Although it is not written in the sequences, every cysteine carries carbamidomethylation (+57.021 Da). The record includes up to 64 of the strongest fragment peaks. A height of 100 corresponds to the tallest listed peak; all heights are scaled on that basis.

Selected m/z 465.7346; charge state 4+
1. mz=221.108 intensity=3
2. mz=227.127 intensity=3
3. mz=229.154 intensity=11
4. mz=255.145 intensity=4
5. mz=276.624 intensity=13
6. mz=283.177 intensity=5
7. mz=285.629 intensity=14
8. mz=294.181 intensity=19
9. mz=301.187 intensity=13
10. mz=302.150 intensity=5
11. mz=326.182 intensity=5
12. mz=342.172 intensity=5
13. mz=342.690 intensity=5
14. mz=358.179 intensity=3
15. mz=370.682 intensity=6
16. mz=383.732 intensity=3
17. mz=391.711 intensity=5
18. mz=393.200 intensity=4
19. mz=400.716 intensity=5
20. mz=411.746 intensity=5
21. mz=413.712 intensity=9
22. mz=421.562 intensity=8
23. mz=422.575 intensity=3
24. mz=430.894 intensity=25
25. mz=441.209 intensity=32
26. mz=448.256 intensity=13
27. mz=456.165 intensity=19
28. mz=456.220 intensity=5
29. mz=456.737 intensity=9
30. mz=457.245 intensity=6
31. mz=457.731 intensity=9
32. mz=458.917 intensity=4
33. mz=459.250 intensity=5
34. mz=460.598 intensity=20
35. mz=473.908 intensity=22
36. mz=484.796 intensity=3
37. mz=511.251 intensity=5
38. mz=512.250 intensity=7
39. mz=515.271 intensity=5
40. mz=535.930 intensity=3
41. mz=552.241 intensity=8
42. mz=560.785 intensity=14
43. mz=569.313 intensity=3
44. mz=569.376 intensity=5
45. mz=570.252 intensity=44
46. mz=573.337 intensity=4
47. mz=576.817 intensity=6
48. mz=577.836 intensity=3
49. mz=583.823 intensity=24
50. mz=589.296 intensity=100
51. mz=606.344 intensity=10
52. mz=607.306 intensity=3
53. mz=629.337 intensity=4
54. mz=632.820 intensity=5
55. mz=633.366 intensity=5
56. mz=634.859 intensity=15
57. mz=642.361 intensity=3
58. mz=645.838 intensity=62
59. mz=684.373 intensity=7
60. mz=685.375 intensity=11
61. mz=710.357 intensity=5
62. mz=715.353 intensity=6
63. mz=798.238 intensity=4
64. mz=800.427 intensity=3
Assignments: 255.145: y2 +VH | 326.182: y3 +A | 441.209: y4 +D | 221.108: y4^2 | 570.252: y5 +E | 285.629: y5^2 | 342.172: y6^2 +I | 370.682: y7^2 +G | 511.251: b8^2 | 560.785: b9^2 +V | 589.296: b10^2 +G | 393.200: b10^3 | 645.838: b11^2 +I | 430.894: b11^3 | 710.357: b12^2 +E | 473.908: b12^3 | 512.250: b13^3 +D | 535.930: b14^3 +A | 552.241: y5-H2O | 276.624: y5-H2O^2
Best candidate: LEKRYSDEVGIEDAVH
Chance of being right: 90%
Other contenders: nothing close
Modifications: none
Intensity explained: 54%
Bond coverage: 7 of 15
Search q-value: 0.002
Observed mass: 1858.909 Da
Stretches of unproven order: L1-E8, V15-H16

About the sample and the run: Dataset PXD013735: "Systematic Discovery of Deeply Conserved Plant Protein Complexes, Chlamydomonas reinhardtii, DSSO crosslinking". Sample origin: Chlamydomonas reinhardtii. Recorded for this sample: run type: fraction series; strain: UTEX 90; material: whole-cell native extract; treatment: DSSO crosslinking (0.5 mM, 1 hour); extract: size exclusion chromatography fraction of native extract; fraction: SEC fraction 15. The digest was prepared with chymotrypsin. Spectra were acquired by CID fragmentation; the instrument was Orbitrap Fusion Lumos.